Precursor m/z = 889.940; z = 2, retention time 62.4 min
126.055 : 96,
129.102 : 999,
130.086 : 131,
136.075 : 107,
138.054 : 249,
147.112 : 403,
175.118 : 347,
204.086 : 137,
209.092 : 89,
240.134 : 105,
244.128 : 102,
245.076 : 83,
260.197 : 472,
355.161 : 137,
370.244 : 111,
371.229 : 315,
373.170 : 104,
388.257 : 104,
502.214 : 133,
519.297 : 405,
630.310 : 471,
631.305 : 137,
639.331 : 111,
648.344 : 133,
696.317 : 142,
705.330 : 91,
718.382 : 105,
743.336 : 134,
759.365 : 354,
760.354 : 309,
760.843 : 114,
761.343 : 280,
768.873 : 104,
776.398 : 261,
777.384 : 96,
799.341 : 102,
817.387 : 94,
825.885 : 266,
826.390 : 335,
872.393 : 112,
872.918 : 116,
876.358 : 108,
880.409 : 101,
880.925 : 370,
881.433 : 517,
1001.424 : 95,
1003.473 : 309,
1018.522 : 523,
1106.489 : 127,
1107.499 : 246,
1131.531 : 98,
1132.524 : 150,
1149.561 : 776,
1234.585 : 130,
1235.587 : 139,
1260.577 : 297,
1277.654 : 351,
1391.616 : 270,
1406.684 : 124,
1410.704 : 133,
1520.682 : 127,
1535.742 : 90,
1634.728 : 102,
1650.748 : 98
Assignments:
- 147.112: y(1) +K
- 260.197: y(2) +L
- 388.257: y(3) +Q
- 519.297: y(4) +M
- 648.344: y(5) +E
- 776.398: y(6) +Q
- 1018.522: y(8) +EI
- 1149.561: y(9) +M
- 1277.654: y(10) +K
- 639.331: y(10)²⁺
- 1406.684: y(11) +E
- 1535.742: y(12) +E
- 1650.748: y(13) +D
- 825.885: y(13)²⁺
- 244.128: b(2) +KD
- 373.170: b(3) +E
- 502.214: b(4) +E
- 630.310: b(5) +K
- 761.343: b(6) +M
- 1003.473: b(8) +EI
- 1131.531: b(9) +Q
- 1260.577: b(10) +E
- 1391.616: b(11) +M
- 696.317: b(11)²⁺
- 129.102: y(1)-H2O
- 130.086: y(1)-NH3
- 370.244: y(3)-H2O
- 371.229: y(3)-NH3
- 631.305: y(5)-NH3
- 759.365: y(6)-NH3
- 1132.524: y(9)-NH3
- 817.387: y(13)-NH3²⁺
- 355.161: b(3)-H2O
- 743.336: b(6)-H2O
- 872.393: b(7)-H2O
- 880.925: parent-H2O²⁺
- 881.433: parent-NH3²⁺
- 245.076: int. DE
- 826.390: y(13)²⁺ 13C
Leading candidate: KDEEKMEIQEMQLK
P(correct): 0.50
Other possibilities: KDEEKMELQEMQLK (0.50)
Mass alone cannot separate the I and L versions.
Observed mass: 1777.865 Da

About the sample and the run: The sample comes from Homo sapiens. Sample details: material: saphenous vein tissue; clinical group: normal saphenous vein; extract: 4 M guanidine hydrochloride extract. Which fragmentation method? HCD.